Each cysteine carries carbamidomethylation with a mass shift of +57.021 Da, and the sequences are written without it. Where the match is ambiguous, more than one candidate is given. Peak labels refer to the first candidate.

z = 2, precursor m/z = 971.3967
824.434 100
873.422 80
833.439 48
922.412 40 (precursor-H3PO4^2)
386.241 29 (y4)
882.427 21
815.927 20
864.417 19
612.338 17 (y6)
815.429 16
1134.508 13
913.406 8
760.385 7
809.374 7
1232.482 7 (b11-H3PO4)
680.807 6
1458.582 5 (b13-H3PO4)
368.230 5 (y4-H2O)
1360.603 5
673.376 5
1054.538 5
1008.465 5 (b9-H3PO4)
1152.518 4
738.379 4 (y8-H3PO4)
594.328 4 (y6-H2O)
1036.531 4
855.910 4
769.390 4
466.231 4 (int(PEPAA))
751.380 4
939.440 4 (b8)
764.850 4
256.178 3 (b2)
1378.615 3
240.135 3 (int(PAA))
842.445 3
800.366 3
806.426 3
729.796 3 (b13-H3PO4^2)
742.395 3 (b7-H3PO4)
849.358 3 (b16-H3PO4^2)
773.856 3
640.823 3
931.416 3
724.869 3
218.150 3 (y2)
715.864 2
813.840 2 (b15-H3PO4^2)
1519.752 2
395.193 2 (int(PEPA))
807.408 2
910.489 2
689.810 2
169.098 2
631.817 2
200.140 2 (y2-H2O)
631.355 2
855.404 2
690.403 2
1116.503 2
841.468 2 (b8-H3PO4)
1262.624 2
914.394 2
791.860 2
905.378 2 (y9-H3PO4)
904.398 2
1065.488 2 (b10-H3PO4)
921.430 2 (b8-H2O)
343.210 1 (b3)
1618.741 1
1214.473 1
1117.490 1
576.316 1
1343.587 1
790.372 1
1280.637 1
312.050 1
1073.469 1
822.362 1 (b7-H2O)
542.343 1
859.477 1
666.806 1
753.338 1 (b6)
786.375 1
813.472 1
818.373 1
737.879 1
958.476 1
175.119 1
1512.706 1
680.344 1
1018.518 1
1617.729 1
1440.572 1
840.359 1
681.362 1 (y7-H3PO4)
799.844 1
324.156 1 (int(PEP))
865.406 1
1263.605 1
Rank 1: RVSS[Phospho]SRSVS[Phospho]GS[Phospho]PEPAAK (45%); else RVSSS[Phospho]RSVS[Phospho]GS[Phospho]PEPAAK (25%); else RVSSSRS[Phospho]VS[Phospho]GS[Phospho]PEPAAK (20%)
Same sequence; the site is what is uncertain.
Precursor neutral mass: 1940.779 Da

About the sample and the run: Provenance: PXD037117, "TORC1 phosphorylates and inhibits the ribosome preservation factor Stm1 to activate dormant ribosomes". The study's record names Saccharomyces cerevisiae and Homo sapiens. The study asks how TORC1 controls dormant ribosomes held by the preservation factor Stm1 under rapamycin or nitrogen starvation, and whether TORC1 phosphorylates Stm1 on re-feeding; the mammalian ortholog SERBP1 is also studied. Conditions of this sample: extract: phosphopeptides (Fe(III)-IMAC enrichment). Data were collected on Orbitrap Fusion Lumos.